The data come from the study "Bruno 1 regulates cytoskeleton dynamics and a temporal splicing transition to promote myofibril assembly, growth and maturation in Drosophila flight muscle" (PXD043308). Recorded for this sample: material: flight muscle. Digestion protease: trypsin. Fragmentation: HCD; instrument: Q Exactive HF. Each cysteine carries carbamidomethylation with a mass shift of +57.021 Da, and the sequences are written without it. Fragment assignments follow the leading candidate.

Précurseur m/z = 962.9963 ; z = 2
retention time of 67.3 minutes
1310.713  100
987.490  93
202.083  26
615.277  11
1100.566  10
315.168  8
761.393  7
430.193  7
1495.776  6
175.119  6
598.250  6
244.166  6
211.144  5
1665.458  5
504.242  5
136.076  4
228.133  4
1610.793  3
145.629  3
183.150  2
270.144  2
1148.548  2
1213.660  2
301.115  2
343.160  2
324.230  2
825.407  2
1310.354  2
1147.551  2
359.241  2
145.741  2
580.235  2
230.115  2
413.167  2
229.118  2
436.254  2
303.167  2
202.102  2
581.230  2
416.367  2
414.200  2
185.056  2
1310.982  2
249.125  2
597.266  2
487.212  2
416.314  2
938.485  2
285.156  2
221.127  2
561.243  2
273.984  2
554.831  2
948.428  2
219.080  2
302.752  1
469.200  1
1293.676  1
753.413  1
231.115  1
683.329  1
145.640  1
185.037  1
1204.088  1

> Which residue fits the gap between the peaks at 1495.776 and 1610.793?
Measured gap 115.017 versus residue mass 115.027: a match to aspartate (D).

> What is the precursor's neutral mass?
The m/z less the proton mass (1.00728), all multiplied by 2, is 1923.978 Da.

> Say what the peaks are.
{"y1": 175.119, "internal PL-CO": 183.150, "b2-NH3": 185.056, "b2": 202.083, "internal PL": 211.144, "internal NI": 228.133, "internal ID": 229.118, "internal DGQ": 301.115, "b3": 315.168, "internal PLI": 324.230, "internal NID": 343.160, "y3": 359.241, "b4-NH3": 413.167, "internal IDGQ": 414.200, "b4": 430.193, "b5-H2O": 469.200, "b5": 487.212, "b6-H2O": 597.266, "b6-NH3": 598.250, "b6": 615.277, "y6": 761.393, "b8": 825.407, "b9": 938.485, "y8": 987.490, "y9": 1100.566, "b11-NH3": 1147.551, "b11-NH3 13C": 1148.548, "y10": 1213.660, "y11-NH3": 1293.676, "y11": 1310.713, "y13": 1495.776, "y14": 1610.793}

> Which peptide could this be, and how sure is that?
1) SNIDGQPLIPESWEAIR	near certain, 99%

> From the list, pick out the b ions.
b2, b3, b4, b5, b6, b8 and b9.

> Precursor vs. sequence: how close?
Since the calculated m/z is 962.9918, the error works out to +4.7 ppm.

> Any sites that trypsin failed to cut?
No site was missed.